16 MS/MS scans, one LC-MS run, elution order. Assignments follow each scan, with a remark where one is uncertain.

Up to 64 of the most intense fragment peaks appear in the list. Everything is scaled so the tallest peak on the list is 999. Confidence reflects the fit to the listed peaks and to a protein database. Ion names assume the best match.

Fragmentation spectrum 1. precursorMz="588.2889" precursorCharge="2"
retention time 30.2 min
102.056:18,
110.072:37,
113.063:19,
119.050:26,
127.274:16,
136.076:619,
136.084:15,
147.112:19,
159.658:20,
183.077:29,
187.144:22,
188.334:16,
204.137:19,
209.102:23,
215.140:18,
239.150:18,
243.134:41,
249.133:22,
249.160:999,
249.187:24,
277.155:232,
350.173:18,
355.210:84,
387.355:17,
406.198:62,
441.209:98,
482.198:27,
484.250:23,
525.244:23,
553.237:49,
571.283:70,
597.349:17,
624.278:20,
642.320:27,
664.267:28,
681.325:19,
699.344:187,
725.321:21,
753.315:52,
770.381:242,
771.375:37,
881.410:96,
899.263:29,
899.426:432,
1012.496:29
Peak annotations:
m/z 147.112: y1 +K
m/z 355.210: y3 +HA
m/z 484.250: y4 +E
m/z 571.283: y5 +S
m/z 642.320: y6 +A
m/z 699.344: y7 +G
m/z 350.173: y7^2
m/z 770.381: y8 +A
m/z 899.426: y9 +E
m/z 1012.496: y10 +I
m/z 277.155: b2 +YI
m/z 406.198: b3 +E
m/z 681.325: y7-H2O
m/z 881.410: y9-H2O
m/z 441.209: y9-H2O^2
m/z 249.160: a2
m/z 209.102: int HA
m/z 215.140: int IE-CO
m/z 243.134: int IE
m/z 102.056: imm(E)
m/z 110.072: imm(H)
m/z 136.076: imm(Y)
Top hit: YIEAGASEHAK, probability 99%
Monoisotopic mass: 1174.5619 Da | Precursor error: +1.2 ppm | Precursor neutral mass: 1174.563 Da

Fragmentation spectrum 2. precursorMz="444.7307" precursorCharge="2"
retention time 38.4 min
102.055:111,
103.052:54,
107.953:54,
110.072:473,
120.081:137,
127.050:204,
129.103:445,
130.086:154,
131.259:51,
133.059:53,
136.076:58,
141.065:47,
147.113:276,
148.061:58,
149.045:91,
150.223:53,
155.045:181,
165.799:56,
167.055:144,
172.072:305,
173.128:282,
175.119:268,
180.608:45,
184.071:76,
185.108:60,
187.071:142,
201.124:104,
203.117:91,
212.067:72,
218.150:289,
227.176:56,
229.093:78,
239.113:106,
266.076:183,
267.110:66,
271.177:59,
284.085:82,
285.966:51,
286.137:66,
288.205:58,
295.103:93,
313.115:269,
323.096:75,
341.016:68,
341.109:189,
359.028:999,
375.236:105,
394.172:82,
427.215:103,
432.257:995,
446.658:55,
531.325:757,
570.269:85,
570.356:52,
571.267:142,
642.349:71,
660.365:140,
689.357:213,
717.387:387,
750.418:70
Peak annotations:
m/z 175.119: y1 +R
m/z 288.205: y2 +I
m/z 375.236: y3 +S
m/z 432.257: y4 +G
m/z 531.325: y5 +V
m/z 660.365: y6 +E
m/z 717.387: y7 +G
m/z 172.072: b2 +GN
m/z 229.093: b3 +G
m/z 271.177: y2-NH3
m/z 155.045: b2-NH3
m/z 212.067: b3-NH3
m/z 341.109: b4-NH3
m/z 286.137: int GEV
m/z 102.055: imm(E)
Top hit: GNGEVGSIR, probability 99%
Monoisotopic mass: 887.4461 Da | Precursor error: +0.8 ppm | Precursor neutral mass: 887.447 Da

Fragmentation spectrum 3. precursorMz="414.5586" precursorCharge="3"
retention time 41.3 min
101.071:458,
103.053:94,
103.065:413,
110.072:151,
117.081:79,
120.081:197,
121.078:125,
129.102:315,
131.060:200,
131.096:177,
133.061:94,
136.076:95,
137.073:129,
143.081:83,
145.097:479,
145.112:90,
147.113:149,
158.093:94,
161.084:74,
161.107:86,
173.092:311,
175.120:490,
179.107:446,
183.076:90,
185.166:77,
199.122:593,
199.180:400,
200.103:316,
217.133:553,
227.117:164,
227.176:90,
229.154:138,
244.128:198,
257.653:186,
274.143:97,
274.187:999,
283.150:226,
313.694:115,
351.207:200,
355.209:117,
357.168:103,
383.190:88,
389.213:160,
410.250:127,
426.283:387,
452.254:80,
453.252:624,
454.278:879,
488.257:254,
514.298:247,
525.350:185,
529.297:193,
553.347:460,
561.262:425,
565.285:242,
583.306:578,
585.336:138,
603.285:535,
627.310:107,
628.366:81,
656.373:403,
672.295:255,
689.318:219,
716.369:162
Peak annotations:
m/z 175.120: y1 +R
m/z 274.187: y2 +V
m/z 389.213: y3 +D
m/z 561.262: y5 +GD
m/z 689.318: y6 +Q
m/z 355.209: b3 +RPT
m/z 454.278: b4 +V
m/z 553.347: b5 +V
m/z 158.093: y1-NH3
m/z 672.295: y6-NH3
m/z 426.283: a4
m/z 525.350: a5
m/z 101.071: imm(Q)
Top hit: RPTVVQGDDVR, probability 99%
Monoisotopic mass: 1240.6524 Da | Precursor error: +1.3 ppm | Precursor neutral mass: 1240.654 Da

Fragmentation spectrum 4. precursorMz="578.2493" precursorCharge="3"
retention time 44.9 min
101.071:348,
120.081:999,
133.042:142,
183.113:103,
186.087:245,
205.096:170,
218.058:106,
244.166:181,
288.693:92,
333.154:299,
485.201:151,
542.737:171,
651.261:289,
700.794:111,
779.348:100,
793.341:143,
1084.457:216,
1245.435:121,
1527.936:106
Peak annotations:
m/z 244.166: y2 +PK
m/z 1084.457: y10
m/z 542.737: y10^2
m/z 651.261: y12^2 +GC(cam)
m/z 700.794: y13^2 +V
m/z 793.341: y15^2 +GQ
m/z 205.096: b2 +FG
m/z 333.154: b3 +Q
m/z 186.087: int GQ
m/z 218.058: int GC(cam)
m/z 101.071: imm(Q)
m/z 120.081: imm(F)
m/z 133.042: imm(C(cam))
Top hit: FGQVGC(cam)GNTDDHNSPK, probability 90%
Monoisotopic mass: 1731.7271 Da | Precursor error: -0.6 ppm | Precursor neutral mass: 1731.726 Da

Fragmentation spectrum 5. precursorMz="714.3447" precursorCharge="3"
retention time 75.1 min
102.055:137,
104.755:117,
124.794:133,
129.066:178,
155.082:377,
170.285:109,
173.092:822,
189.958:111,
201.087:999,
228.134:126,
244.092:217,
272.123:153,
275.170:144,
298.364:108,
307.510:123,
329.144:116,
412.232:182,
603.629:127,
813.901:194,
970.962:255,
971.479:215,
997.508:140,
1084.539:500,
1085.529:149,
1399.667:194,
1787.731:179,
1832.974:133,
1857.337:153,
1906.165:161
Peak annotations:
m/z 275.170: y2 +QK
m/z 412.232: y3 +H
m/z 997.508: y8
m/z 1084.539: y9 +S
m/z 1399.667: y12 +DTV
m/z 813.901: y15^2 +GAV
m/z 970.962: y19^2
m/z 201.087: b2 +AE
m/z 272.123: b3 +A
m/z 329.144: b4 +G
m/z 173.092: a2
m/z 129.066: int AG
m/z 228.134: int GAV
m/z 244.092: int NE
m/z 102.055: imm(E)
Top hit: AEAGADGAVDTVSTQNEIHQK, probability 90%
Monoisotopic mass: 2140.0033 Da | Precursor error: +4.2 ppm | Precursor neutral mass: 2140.012 Da

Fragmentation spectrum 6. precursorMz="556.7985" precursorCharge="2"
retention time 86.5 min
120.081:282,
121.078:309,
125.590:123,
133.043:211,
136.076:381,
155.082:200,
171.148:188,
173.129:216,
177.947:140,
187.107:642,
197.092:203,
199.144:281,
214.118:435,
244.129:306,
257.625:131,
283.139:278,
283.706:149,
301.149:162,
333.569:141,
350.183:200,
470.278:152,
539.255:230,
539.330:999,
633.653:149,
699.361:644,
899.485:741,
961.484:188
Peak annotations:
m/z 539.330: y5
m/z 699.361: y6 +C(cam)
m/z 350.183: y6^2
m/z 899.485: y8 +SL
m/z 214.118: b2 +VN
m/z 301.149: b3 +S
m/z 197.092: b2-NH3
m/z 283.139: b3-H2O
m/z 155.082: int PG
m/z 133.043: imm(C(cam))
Top hit: VNSLC(cam)PGPLR, probability 90%
Monoisotopic mass: 1111.5808 Da | Precursor error: +1.5 ppm | Precursor neutral mass: 1111.582 Da

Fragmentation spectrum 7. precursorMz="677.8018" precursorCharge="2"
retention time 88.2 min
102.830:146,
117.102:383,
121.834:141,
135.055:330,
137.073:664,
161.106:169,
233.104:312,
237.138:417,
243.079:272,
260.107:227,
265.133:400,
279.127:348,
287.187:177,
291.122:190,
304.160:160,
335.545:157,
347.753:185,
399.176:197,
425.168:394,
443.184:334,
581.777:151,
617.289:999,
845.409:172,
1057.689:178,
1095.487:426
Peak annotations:
m/z 304.160: y2 +ER
m/z 617.289: y5 +PSE
m/z 845.409: y7 +LD
m/z 1095.487: y9 +SY
m/z 260.107: b2 +VC(cam)
Top hit: VC(cam)SYLDPSEER, probability 90%
Monoisotopic mass: 1353.5871 Da | Precursor error: +1.5 ppm | Precursor neutral mass: 1353.589 Da

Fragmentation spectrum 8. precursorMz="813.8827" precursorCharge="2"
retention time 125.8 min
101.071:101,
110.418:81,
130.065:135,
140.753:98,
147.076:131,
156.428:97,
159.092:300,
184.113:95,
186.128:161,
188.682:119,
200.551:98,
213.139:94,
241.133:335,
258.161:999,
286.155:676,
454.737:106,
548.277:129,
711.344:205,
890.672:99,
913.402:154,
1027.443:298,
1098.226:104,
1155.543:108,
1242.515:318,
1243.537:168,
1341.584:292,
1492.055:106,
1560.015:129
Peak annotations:
m/z 548.277: y5
m/z 711.344: y6 +Y
m/z 913.402: y8 +SD
m/z 1027.443: y9 +N
m/z 1242.515: y11 +SQ
m/z 1341.584: y12 +V
m/z 286.155: b2 +WV
m/z 258.161: a2
m/z 101.071: imm(Q)
m/z 159.092: imm(W)
Top hit: WVVSQNSDYGGTWK, probability 90%
Monoisotopic mass: 1625.7474 Da | Precursor error: +2.1 ppm | Precursor neutral mass: 1625.751 Da

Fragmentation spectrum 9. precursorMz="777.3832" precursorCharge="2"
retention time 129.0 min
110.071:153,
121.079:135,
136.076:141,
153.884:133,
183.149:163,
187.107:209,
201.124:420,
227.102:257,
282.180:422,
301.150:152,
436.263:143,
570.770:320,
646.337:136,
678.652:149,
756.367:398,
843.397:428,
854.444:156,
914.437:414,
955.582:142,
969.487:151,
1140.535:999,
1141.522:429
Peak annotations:
m/z 756.367: y8
m/z 843.397: y9 +S
m/z 914.437: y10 +A
m/z 1140.535: y12 +PE
m/z 570.770: y12^2
m/z 201.124: b2 +IS
m/z 282.180: b3-H2O
m/z 187.107: int SV
m/z 227.102: int PE
m/z 301.150: int SVN
Top hit: ISVNPEASGSGGFGFK, probability 90%
Monoisotopic mass: 1552.7522 Da | Precursor error: -0.2 ppm | Precursor neutral mass: 1552.752 Da

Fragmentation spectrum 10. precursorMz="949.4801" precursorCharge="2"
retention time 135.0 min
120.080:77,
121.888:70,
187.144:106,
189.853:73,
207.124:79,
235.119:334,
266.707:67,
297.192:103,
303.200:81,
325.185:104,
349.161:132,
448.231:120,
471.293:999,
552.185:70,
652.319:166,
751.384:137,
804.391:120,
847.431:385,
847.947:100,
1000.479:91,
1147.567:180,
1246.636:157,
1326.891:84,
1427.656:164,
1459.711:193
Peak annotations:
m/z 303.200: y3 +GVK
m/z 471.293: y5 +PA
m/z 1000.479: y10
m/z 1147.567: y11 +F
m/z 1246.636: y12 +V
m/z 847.431: y16^2
m/z 652.319: b6
m/z 751.384: b7 +V
m/z 1427.656: b13
m/z 207.124: int PH-CO
m/z 235.119: int PH
m/z 325.185: int VPAG
m/z 349.161: int PHN
m/z 448.231: int PHNV
m/z 120.080: imm(F)
Top hit: GFPHNVVFDEDAVPAGVK, probability 90%
Monoisotopic mass: 1896.9370 Da | Precursor error: +4.5 ppm | Precursor neutral mass: 1896.946 Da

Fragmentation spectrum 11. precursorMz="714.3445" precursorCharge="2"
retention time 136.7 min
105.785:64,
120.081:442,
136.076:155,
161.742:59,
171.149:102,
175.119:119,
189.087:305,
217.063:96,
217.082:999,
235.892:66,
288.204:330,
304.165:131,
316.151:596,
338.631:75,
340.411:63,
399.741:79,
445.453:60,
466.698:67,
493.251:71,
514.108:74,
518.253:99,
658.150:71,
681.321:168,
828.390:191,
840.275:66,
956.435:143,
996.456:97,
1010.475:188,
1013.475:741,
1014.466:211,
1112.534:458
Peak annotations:
m/z 175.119: y1 +R
m/z 288.204: y2 +L
m/z 518.253: y4 +DD
m/z 681.321: y5 +Y
m/z 828.390: y6 +F
m/z 1013.475: y8 +GQ
m/z 1112.534: y9 +V
m/z 217.082: b2 +SE
m/z 316.151: b3 +V
m/z 189.087: a2
m/z 120.081: imm(F)
m/z 136.076: imm(Y)
Top hit: SEVVGQFYDDLR, probability 99%
Monoisotopic mass: 1426.6729 Da | Precursor error: +1.1 ppm | Precursor neutral mass: 1426.674 Da

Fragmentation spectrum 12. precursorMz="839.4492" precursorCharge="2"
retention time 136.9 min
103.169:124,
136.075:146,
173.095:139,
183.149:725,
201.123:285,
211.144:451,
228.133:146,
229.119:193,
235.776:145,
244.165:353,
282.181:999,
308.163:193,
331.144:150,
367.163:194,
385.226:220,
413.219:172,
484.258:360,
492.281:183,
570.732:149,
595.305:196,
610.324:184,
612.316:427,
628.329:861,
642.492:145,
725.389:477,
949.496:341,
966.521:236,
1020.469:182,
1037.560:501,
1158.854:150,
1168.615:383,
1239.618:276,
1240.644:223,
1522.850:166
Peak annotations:
m/z 244.165: y2 +PK
m/z 628.329: y6
m/z 966.521: y9 +QPI
m/z 1037.560: y10 +A
m/z 1168.615: y11 +M
m/z 725.389: y14^2 +PLA
m/z 229.119: b2 +EV
m/z 610.324: y6-H2O
m/z 949.496: y9-NH3
m/z 308.163: b3-H2O
m/z 492.281: b5-H2O
m/z 201.123: a2
m/z 183.149: int PL-CO
m/z 211.144: int PL
m/z 282.181: int PLA
m/z 331.144: int MAQ
m/z 413.219: int PLAM
m/z 484.258: int PLAMA
m/z 595.305: int PIPEGT
m/z 612.316: int PLAMAQ
Top hit: EVPLAMAQPIPEGTPK, probability 90%
Monoisotopic mass: 1676.8807 Da | Precursor error: +1.8 ppm | Precursor neutral mass: 1676.884 Da

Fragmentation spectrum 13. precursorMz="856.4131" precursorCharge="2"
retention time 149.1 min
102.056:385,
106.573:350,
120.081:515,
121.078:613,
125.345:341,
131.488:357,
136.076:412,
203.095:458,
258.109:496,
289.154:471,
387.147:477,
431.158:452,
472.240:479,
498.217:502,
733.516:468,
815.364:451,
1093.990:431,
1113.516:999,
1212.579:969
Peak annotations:
m/z 815.364: y6
m/z 1113.516: y9 +GQL
m/z 1212.579: y10 +V
m/z 258.109: b3 +AGE
m/z 387.147: b4 +E
m/z 102.056: imm(E)
m/z 120.081: imm(F)
m/z 136.076: imm(Y)
Top hit: AGEEIVGQLYNFEDK, probability 90%
Monoisotopic mass: 1710.8101 Da | Precursor error: +0.9 ppm | Precursor neutral mass: 1710.812 Da

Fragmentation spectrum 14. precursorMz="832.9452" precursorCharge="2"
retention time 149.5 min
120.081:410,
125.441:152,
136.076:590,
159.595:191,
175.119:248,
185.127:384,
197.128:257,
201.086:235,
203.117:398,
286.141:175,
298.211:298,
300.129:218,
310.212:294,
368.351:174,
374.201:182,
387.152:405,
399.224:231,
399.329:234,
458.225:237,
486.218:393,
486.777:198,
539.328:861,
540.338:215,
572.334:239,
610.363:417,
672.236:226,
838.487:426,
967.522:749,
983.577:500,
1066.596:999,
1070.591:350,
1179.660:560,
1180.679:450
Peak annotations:
m/z 175.119: y1 +R
m/z 539.328: y5
m/z 610.363: y6 +A
m/z 838.487: y8 +DI
m/z 967.522: y9 +E
m/z 1066.596: y10 +V
m/z 1179.660: y11 +I
m/z 201.086: b2 +AE
m/z 387.152: b4 +GE
m/z 486.218: b5 +V
m/z 458.225: a5
m/z 185.127: int IA
m/z 286.141: int GEV
m/z 399.224: int GEVI
Top hit: AEGEVIVEDIAPGPLR, probability 99%
Monoisotopic mass: 1663.8781 Da | Precursor error: -1.4 ppm | Precursor neutral mass: 1663.876 Da

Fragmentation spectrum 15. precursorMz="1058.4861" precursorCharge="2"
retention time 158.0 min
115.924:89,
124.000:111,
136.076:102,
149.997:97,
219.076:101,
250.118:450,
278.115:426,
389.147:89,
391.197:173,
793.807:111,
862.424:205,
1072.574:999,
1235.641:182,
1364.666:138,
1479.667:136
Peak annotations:
m/z 862.424: y7
m/z 1072.574: y9 +PI
m/z 1235.641: y10 +Y
m/z 1364.666: y11 +E
m/z 278.115: b2 +NY
m/z 391.197: b3 +I
m/z 250.118: a2
m/z 136.076: imm(Y)
Top hit: NYIDMDEYPITTELQDR, probability 70% or NYIDMDEYPITTEIQDR, probability 20%
Mass alone cannot separate the I and L versions.
Precursor neutral mass: 2114.958 Da

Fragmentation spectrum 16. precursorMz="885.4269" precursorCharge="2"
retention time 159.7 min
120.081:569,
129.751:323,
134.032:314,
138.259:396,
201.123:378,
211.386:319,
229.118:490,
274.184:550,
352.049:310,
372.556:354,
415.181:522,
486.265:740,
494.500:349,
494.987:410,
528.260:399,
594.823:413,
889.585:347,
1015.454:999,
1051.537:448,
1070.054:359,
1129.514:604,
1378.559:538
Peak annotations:
m/z 274.184: y2 +VR
m/z 486.265: y4 +PD
m/z 1015.454: y9
m/z 1129.514: y10 +N
m/z 229.118: b2 +DL
m/z 415.181: b4 +AD
m/z 528.260: b5 +L
m/z 201.123: a2
Top hit: DLADLINPSETDPDVR, probability 90%
Monoisotopic mass: 1768.8479 Da | Precursor error: -4.9 ppm | Precursor neutral mass: 1768.839 Da

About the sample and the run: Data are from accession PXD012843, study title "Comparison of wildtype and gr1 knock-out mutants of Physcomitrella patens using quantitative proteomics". This sample is of Physcomitrium patens origin. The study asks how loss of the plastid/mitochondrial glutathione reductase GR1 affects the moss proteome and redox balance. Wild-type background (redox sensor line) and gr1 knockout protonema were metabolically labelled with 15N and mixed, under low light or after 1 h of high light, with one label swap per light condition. The sample: material: protonema; treatment: high light; time: 1 h; mixed genotypes: wild type background (plastid roGFP2 sensor line) and gr1 knockout. Proteolysis was carried out with trypsin. How were the spectra acquired? On Q Exactive, using HCD.